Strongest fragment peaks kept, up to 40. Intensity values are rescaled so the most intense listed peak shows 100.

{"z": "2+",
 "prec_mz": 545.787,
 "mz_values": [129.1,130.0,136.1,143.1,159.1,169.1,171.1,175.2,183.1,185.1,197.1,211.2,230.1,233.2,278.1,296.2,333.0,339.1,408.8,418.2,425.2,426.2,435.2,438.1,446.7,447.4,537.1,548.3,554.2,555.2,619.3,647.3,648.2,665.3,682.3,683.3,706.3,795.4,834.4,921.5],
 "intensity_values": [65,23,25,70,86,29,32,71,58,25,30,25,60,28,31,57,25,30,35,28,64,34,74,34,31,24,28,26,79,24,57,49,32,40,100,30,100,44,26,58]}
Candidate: (-17.03)-QSPLQEHLR [almost certain, 99%]
PTMs: cyclisation to pyroglutamate on the N-terminus
Theoretical neutral mass: 1089.5567 Da
Intensity explained: 32%
From protein: COMM domain-containing protein 4 (Commd4, Q9CQ02)
Position in protein: 114-122
Neutral mass: 1089.559 Da
Order not fixed by the main ion series: Q1-S2, H7-L8
Labelled peaks:
- a2, 171.1
- y1, 175.2
- b3-H2O or y4(2+), 278.1
- b3, 296.2
- y3, 425.2
- y7(2+), 446.7
- y4, 554.2
- y4 13C, 555.2
- y5, 682.3
- y5 13C, 683.3
- y6, 795.4

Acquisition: Sample organism: Mus musculus. Conditions of this sample: material: spinal cord lysate; extract: SDS-PAGE gel slice, in-gel trypsin digest. Spectrometer: Orbitrap Fusion Lumos. Fragment m/z values are accurate only to about 0.5.